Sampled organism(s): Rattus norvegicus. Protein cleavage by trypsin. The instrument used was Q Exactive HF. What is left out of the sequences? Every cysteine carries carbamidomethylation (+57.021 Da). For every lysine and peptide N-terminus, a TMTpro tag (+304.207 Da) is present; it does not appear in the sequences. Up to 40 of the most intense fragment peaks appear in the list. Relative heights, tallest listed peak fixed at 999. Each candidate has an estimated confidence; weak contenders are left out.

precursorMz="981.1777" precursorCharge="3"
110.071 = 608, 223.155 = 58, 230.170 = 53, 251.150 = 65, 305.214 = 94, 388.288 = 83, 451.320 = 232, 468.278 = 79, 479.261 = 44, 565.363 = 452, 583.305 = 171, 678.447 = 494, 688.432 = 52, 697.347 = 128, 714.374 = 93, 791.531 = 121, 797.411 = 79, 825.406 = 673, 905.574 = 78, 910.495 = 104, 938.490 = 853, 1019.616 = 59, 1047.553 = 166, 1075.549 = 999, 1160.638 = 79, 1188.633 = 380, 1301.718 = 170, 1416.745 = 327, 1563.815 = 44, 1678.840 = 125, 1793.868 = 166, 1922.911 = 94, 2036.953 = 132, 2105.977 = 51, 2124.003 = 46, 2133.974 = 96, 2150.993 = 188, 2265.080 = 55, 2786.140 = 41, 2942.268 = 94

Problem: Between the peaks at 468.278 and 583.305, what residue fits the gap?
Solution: The distance between the peaks is 115.027, which fits the residue mass of aspartate (D), 115.027.

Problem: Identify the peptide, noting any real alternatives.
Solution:
* YDNQIHIIDFDDENNIINK (prob. 0.99)

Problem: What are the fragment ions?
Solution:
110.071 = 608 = immonium H, 223.155 = 58 = internal IH-28, 230.170 = 53 = unknown, 251.150 = 65 = internal IH, 305.214 = 94 = intact tag, 388.288 = 83 = unknown, 451.320 = 232 = y(1), 468.278 = 79 = b(1), 479.261 = 44 = internal HIID, 565.363 = 452 = y(2), 583.305 = 171 = b(2), 678.447 = 494 = y(3), 688.432 = 52 = unknown, 697.347 = 128 = b(3), 714.374 = 93 = unknown, 791.531 = 121 = y(4), 797.411 = 79 = a(4), 825.406 = 673 = b(4), 905.574 = 78 = y(5), 910.495 = 104 = a(5), 938.490 = 853 = b(5), 1019.616 = 59 = y(6), 1047.553 = 166 = a(6), 1075.549 = 999 = b(6), 1160.638 = 79 = a(7), 1188.633 = 380 = b(7), 1301.718 = 170 = b(8), 1416.745 = 327 = b(9), 1563.815 = 44 = b(10), 1678.840 = 125 = b(11), 1793.868 = 166 = b(12), 1922.911 = 94 = b(13), 2036.953 = 132 = b(14), 2105.977 = 51 = unknown, 2124.003 = 46 = unknown, 2133.974 = 96 = b(15)-17, 2150.993 = 188 = b(15), 2265.080 = 55 = unknown, 2786.140 = 41 = unknown, 2942.268 = 94 = unknown

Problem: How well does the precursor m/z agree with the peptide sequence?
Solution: m/z (calc) = 981.1778; error = -0.1 ppm.

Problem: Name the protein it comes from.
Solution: EARP and GARP complex-interacting protein 1 (Eipr1, Q5PPK9), residues 39 to 57.

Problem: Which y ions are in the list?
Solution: y1, y2, y3, y4, y5 and y6.